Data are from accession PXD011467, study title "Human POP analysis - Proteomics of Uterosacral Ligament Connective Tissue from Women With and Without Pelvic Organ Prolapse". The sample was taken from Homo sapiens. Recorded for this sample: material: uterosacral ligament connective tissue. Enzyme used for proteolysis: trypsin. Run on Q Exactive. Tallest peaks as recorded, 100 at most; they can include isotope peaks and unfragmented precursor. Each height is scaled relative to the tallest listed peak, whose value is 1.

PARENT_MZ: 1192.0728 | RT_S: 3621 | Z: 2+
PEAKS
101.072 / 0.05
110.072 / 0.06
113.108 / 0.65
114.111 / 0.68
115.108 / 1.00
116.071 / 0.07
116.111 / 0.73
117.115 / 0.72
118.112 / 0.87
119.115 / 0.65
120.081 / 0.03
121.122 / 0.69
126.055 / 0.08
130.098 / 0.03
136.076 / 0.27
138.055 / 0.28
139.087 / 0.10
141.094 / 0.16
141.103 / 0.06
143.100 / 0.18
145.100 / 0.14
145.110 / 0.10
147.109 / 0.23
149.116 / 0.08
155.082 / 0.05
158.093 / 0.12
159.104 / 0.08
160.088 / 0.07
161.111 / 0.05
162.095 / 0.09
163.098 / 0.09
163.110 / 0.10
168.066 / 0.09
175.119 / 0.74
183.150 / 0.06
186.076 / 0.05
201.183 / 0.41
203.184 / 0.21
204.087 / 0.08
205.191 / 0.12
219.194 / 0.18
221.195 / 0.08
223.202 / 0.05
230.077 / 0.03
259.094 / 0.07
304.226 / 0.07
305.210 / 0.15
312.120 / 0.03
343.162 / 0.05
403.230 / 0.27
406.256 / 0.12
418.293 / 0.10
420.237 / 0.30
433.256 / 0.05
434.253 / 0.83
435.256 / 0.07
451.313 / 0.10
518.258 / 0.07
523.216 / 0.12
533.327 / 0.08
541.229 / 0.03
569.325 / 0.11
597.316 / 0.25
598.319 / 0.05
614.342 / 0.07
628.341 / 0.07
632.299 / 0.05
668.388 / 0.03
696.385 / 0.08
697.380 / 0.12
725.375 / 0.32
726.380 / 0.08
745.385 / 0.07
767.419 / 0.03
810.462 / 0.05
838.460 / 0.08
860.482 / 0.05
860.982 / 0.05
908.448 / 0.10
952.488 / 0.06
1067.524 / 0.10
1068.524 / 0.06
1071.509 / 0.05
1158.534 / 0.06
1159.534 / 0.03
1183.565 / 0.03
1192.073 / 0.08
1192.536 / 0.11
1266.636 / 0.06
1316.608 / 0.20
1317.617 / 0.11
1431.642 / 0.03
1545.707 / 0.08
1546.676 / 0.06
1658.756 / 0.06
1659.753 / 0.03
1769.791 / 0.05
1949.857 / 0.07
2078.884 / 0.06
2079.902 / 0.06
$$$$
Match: (itraq8)-EYQLNDSASYYLNDLDR
Match probability: 99%
Alternatives: none
Mods: an iTRAQ 8-plex tag on the N-terminus | Formula: C97[13C]7H155N26[15N]O37 | Error: +1.2 ppm | Bonds covered: 14 of 16 | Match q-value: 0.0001 | Protein: Guanine nucleotide-binding protein G(i) subunit alpha-3 (GNAI3, P08754) | Protein's organism: Homo sapiens | Residues the ladder does not order: S7-A8, L15-D16
Interpreted peaks:
  101.072 Imm-Q
  113.108 reporter ion
  114.111 reporter ion
  115.108 reporter ion
  116.111 reporter ion
  117.115 reporter ion
  118.112 reporter ion
  119.115 reporter ion
  121.122 reporter ion
  136.076 Imm-Y
  158.093 y1-NH3
  175.119 y1
  230.077 int. ND
  305.210 intact tag
  343.162 int. LND
  403.230 y3
  406.256 a1
  434.253 b1
  435.256 b1 M+1
  518.258 y4
  569.325 a2
  597.316 b2
  598.319 b2 M+1
  632.299 y5
  697.380 a3
  725.375 b3
  726.380 b3 M+1
  745.385 y6
  810.462 a4
  838.460 b4
  908.448 y7
  952.488 b5
  1067.524 b6
  1068.524 b6 M+1
  1071.509 y8
  1158.534 y9
  1159.534 y9 M+1
  1183.565 precursor-NH3^2+
  1192.073 precursor^2+
  1316.608 y11
  1317.617 y11 M+1
  1431.642 y12
  1658.756 y14
  1659.753 y14 M+1
  1769.791 y15-NH3
  1949.857 y16